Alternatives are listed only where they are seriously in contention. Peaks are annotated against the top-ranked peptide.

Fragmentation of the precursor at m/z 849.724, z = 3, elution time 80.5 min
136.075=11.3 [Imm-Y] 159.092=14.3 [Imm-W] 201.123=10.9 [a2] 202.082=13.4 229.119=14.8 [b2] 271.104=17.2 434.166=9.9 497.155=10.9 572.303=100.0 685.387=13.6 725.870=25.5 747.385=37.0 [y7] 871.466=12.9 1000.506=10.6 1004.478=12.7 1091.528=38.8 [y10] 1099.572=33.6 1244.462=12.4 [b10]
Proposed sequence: EVVFNC[Carbamidomethyl]YC[Carbamidomethyl]GDVIGWTPDSSTIK [60%] / another sequence or form [40%]

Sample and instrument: The sample was sourced from Mus musculus. Sample details: strain: mHippoE-2; material: hippocampal cell line lysate; extract: RNA pulldown, streptavidin-agarose, biotin elution. Proteolysis: trypsin. MS/MS acquired on Q Exactive HF.